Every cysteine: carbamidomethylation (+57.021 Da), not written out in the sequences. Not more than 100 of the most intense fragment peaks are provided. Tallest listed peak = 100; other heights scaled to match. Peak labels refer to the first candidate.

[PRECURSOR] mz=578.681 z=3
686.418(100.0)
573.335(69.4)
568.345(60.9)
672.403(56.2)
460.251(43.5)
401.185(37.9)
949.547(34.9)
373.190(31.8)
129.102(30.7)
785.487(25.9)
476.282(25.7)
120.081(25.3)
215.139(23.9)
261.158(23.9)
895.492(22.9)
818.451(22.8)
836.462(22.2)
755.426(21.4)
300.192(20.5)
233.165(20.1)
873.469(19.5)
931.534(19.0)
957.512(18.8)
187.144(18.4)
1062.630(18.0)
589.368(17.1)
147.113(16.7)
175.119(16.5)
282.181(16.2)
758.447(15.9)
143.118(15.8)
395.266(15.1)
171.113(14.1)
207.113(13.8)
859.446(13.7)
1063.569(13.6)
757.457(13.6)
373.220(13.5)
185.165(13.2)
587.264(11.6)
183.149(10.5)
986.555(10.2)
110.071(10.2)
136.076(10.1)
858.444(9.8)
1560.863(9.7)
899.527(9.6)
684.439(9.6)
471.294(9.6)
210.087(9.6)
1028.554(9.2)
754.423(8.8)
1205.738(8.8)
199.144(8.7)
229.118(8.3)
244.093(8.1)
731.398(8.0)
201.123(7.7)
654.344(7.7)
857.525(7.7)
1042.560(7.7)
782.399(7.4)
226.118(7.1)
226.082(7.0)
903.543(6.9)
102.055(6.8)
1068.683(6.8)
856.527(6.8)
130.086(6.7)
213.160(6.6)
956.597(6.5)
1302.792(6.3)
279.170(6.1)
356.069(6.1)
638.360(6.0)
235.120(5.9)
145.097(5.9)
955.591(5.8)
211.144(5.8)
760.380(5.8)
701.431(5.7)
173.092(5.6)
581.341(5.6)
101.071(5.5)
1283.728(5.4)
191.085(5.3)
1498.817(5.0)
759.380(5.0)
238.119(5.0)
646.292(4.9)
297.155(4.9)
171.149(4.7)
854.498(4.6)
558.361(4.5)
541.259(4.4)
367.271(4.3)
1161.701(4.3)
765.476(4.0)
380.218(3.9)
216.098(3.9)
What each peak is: {"imm(Q)": 101.071, "y1": 175.119, "b2-NH3": 226.118, "internal VLS-H2O": 282.181, "internal VLS": 300.192, "y3": 373.220, "y4": 460.251, "y11-H2O++": 568.345, "y5": 573.335, "b5": 581.341, "b6": 638.360, "y6": 672.403, "y7": 785.487, "b8-H2O": 818.451, "b8": 836.462, "b9-H2O": 931.534, "b9": 949.547, "b10": 1062.630, "b11": 1161.701}
Assignment: KNPQLGPTILVLSPTR (near certain)
Molecular formula: C78H136N22O22
Calculated monoisotopic mass: 1733.0200 Da
Explained intensity: 32%
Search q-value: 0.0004
Measured neutral mass: 1733.021 Da

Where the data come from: The sample material stems from Nicotiana benthamiana. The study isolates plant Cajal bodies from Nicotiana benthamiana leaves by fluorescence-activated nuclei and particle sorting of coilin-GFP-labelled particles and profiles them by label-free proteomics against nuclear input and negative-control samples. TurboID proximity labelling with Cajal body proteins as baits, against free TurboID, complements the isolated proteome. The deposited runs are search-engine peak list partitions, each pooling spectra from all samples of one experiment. Recorded for this sample: material: leaf nuclear fractions and isolated Cajal bodies; extract: fluorescence-activated sorted nuclei and particles, crosslink reversed; method: label-free, Orbitrap Exploris 480, top20 HCD; pooled peak list. Protease used: trypsin. Fragment m/z values are singly charged equivalents where a charge could be assigned, and as recorded otherwise.